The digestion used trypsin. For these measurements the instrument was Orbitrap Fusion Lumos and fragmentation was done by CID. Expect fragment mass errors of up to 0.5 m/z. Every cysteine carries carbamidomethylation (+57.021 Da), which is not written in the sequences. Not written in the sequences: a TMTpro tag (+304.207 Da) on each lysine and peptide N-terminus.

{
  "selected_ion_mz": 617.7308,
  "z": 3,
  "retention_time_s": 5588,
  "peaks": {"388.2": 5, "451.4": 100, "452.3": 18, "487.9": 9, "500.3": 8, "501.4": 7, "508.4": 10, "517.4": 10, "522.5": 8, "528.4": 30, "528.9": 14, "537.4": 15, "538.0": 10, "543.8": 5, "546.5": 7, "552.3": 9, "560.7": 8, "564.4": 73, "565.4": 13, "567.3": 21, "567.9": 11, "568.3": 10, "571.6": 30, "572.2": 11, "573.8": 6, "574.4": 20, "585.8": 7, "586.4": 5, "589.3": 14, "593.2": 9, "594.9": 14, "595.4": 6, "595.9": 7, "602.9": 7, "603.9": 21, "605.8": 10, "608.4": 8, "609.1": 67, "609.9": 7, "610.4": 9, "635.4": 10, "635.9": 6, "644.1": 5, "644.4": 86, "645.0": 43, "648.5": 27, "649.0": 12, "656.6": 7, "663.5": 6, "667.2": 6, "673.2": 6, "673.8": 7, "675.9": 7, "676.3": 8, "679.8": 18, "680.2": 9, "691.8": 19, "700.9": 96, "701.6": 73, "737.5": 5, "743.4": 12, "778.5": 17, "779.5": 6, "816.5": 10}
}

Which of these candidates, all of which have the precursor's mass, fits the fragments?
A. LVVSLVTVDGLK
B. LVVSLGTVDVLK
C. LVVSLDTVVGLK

B. Matching b and y ions: 5 for A, 7 for B and 5 for C.

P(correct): 99%
Fragment ions: y1 at 451.4, y1 13C at 452.3, b7^2 at 487.9, b2 at 517.4, b8^2 at 537.4, y2 at 564.4, y2 13C at 565.4, b9^2 at 594.9, b10^2 at 644.4, y3 at 663.5, b11^2 at 700.9, y4 at 778.5, y4 13C at 779.5, b5 at 816.5